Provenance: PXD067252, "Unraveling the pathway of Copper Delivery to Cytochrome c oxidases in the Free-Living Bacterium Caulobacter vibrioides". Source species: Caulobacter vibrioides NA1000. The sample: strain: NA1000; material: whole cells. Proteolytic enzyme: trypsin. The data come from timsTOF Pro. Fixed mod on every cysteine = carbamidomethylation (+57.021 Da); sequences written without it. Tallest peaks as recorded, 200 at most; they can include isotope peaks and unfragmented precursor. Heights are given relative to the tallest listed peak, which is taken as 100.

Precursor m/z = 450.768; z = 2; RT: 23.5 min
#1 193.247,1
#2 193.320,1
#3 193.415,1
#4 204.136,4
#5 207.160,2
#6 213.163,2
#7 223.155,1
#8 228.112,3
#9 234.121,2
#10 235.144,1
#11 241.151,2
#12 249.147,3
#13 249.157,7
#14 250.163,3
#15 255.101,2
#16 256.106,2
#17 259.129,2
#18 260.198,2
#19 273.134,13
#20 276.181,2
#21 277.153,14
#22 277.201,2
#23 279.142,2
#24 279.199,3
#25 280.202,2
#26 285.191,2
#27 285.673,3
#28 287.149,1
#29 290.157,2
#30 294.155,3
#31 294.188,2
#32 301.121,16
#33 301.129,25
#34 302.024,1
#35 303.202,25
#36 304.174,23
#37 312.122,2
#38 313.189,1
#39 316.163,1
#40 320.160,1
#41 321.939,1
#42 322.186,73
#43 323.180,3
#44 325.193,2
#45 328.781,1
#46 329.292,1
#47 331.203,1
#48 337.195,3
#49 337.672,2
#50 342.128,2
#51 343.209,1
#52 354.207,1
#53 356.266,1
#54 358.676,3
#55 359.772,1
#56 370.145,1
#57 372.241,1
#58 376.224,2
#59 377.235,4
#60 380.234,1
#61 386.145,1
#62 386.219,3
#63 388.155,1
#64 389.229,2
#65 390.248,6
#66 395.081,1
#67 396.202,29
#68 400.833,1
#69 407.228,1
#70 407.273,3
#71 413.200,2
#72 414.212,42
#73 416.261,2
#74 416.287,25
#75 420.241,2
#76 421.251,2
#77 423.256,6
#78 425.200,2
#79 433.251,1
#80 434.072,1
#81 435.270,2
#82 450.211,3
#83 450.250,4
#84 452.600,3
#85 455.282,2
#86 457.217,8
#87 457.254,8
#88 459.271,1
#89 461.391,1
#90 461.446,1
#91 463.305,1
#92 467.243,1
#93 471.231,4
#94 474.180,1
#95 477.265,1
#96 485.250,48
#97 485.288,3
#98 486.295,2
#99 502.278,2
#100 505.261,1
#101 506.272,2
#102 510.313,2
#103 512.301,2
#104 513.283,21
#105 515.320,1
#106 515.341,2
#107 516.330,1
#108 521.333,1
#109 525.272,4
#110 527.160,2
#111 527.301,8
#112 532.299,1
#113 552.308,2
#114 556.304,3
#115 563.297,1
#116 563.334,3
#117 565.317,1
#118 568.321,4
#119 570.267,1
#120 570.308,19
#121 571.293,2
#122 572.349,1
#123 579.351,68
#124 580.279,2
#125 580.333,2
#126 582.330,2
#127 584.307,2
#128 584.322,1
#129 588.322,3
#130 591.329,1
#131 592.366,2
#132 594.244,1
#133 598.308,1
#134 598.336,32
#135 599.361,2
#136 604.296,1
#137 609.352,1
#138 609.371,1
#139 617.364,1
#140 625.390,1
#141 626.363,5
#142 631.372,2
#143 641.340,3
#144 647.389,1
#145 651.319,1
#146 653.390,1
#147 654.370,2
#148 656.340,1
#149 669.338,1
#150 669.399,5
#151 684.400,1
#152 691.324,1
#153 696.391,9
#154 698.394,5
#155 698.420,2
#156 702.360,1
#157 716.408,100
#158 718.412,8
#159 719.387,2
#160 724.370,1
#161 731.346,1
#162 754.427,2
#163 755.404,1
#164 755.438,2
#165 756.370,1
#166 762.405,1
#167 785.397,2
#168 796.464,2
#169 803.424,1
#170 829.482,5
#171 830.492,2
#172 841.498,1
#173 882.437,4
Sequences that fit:
1. ALHYLVGK - 99%
Modifications: none | Calculated mass: 899.5229 Da | Share of listed intensity explained: 60% | Bonds covered: 7 of 7 | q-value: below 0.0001 | From protein: SDR family dehydrogenase, group 9 (CCNA_03061, A0A0H3CC91) | Residues: 240-247 | Measured neutral mass: 899.521 Da
Ions assigned: {"204.14": "y(2)", "234.12": "b(4)-H2O^2", "249.16": "int. YL-CO", "250.16": "int. YL-CO+i", "273.13": "int. HY-CO", "277.15": "int. YL", "285.19": "y(3)-H2O", "294.19": "a(3)", "301.13": "int. HY", "303.20": "y(3)", "304.17": "b(3)-H2O", "322.19": "b(3)", "376.22": "int. YLV", "414.21": "int. LHY", "416.29": "y(4)", "457.25": "a(4)", "467.24": "b(4)-H2O", "485.25": "b(4)", "513.28": "int. HYLV", "579.35": "y(5)", "580.33": "b(5)-H2O", "598.34": "b(5)", "716.41": "y(6)", "754.43": "b(7)", "829.48": "y(7)", "830.49": "y(7)+i"}